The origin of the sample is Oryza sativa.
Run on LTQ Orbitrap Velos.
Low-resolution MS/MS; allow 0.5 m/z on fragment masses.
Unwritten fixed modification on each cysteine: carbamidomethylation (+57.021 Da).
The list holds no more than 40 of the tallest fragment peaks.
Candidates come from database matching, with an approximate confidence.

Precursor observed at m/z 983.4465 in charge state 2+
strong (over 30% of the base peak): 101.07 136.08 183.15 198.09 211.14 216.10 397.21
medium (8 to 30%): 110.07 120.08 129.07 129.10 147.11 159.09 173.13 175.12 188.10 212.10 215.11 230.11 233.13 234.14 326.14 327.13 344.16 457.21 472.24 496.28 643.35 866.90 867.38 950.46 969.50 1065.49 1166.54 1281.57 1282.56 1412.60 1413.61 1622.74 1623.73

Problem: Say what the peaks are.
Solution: y1-H2O at 129.10 | y1 at 147.11 | b2-H2O at 211.14 | b3-NH3 at 326.14 | y3 at 457.21 | y5-H3PO4 at 643.35 | b8 at 950.46 | y11-H3PO4 at 1412.60 | y11-H3PO4 13C at 1413.61

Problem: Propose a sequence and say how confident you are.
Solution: DINIEVS[Phospho]VQM[Oxidation]RKT[Phospho]EK
Match confidence: 0.98

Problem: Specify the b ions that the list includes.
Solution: b8.